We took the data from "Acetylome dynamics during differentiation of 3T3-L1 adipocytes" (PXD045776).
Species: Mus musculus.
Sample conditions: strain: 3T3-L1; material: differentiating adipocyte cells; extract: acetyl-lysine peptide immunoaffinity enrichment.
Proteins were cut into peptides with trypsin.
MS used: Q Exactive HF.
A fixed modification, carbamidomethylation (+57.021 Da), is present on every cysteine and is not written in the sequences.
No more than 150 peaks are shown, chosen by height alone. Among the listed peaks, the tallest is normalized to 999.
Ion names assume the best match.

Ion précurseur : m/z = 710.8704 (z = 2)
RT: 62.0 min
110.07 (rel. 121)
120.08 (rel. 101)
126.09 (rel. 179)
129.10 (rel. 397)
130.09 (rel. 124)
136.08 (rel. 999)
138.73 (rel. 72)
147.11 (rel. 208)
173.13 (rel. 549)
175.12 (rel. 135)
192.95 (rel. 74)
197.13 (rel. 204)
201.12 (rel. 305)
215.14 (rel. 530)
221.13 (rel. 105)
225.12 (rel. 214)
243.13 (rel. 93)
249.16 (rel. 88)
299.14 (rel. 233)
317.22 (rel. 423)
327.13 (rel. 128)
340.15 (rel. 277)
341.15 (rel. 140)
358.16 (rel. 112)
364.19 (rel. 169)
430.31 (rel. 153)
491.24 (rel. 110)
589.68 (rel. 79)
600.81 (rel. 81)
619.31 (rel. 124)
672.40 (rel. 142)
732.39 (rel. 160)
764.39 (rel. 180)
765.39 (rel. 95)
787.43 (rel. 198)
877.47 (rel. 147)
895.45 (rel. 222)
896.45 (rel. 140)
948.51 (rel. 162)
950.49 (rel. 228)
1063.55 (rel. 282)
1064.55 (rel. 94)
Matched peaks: 147.11 -> y1 +K | 317.22 -> y2 +K[Acetyl] | 430.31 -> y3 +I | 672.40 -> y5 +NQ | 787.43 -> y6 +D | 950.49 -> y7 +Y | 243.13 -> b2 +EL | 358.16 -> b3 +D | 129.10 -> y1-H2O | 130.09 -> y1-NH3 | 225.12 -> b2-H2O | 340.15 -> b3-H2O | 215.14 -> a2 | 126.09 -> imm. K(ac)-NH3 | 136.08 -> imm. Y
Likeliest peptide: ELDLYDNQIK[Acetyl]K
Assignment confidence: almost certain
Also possible: -
Mods: acetylation on K10
Formula: C63H101N15O22
Calculated monoisotopic mass: 1419.7246 Da
Precursor mass error: +1.2 ppm
Explained intensity: 50%
Source protein: Protein phosphatase 1 regulatory subunit 7 (Ppp1r7, Q3UM45)
Location: 125-135